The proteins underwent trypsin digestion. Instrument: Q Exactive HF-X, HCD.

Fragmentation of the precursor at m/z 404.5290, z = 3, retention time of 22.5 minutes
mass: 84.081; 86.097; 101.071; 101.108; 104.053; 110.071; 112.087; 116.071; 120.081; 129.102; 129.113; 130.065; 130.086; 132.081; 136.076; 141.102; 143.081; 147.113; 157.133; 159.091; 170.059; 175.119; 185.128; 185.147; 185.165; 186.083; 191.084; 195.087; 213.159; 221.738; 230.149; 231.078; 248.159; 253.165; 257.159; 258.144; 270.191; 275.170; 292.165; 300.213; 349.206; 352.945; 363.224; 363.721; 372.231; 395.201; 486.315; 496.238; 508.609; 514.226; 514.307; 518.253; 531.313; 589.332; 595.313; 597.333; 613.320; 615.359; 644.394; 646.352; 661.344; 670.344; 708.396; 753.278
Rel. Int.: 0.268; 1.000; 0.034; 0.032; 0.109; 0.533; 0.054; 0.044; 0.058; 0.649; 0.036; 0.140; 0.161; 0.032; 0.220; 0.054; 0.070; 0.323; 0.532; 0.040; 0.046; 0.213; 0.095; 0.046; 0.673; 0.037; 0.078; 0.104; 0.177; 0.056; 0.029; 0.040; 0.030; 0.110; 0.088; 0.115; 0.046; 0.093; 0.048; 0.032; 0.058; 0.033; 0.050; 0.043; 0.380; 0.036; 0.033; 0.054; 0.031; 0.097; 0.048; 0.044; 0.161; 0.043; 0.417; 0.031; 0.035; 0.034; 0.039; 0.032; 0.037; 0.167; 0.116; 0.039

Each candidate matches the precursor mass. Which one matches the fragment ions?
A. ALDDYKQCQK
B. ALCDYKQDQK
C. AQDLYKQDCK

ALCDYKQDQK, candidate B.

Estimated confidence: 99%
Peak labels:
- imm. K-NH3, 84.081
- imm. L/I, 86.097
- imm. Q, 101.071
- imm. K, 101.108
- y1-H2O, 129.102
- y1-NH3, 130.086
- imm. Y, 136.076
- y1, 147.113
- a2, 157.133
- b2, 185.128
- y2-H2O, 257.159
- y2-NH3, 258.144
- y2, 275.170
- y8^2, 514.226
- y4, 518.253
- y5, 646.352